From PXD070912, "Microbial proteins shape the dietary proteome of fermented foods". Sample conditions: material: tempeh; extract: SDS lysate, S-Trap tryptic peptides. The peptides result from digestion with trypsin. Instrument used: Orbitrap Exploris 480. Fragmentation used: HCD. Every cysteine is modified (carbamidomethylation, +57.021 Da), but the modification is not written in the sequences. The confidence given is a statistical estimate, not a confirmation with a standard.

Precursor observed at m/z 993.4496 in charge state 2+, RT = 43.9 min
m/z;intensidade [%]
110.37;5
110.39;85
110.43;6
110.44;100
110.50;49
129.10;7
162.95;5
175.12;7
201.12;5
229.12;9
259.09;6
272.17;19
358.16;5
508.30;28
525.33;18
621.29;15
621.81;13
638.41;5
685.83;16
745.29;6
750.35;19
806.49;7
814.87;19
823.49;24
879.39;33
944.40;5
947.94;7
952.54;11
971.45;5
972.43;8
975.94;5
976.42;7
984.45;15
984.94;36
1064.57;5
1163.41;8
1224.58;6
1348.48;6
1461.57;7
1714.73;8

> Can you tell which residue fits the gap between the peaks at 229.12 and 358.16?
The gap equals 129.04 and corresponds to glutamate (E), which has a residue mass of 129.04.

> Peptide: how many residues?
The peptide is 16 residues long.

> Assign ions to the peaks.
- 175.12: y1 +R
- 272.17: y2 +P
- 525.33: y4 +PR
- 638.41: y5 +I
- 823.49: y7 +GQ
- 952.54: y8 +E
- 685.83: y11^2 +ECE
- 750.35: y12^2 +E
- 814.87: y13^2 +E
- 879.39: y14^2 +E
- 229.12: b2 +VE
- 358.16: b3 +E
- 745.29: b6 +EEE
- 1163.41: b9 +CEE
- 1348.48: b11 +GQ
- 1461.57: b12 +I
- 1714.73: b14 +PR
- 508.30: y4-NH3
- 1224.58: y10-NH3
- 201.12: a2
- 984.45: p-H2O^2
- 984.94: p-NH3^2
- 259.09: internal EE

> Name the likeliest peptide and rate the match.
{"VEEEEECEEGQIPRPR": "99%"}

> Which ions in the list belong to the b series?
b2, b3, b6, b9, b11, b12 and b14.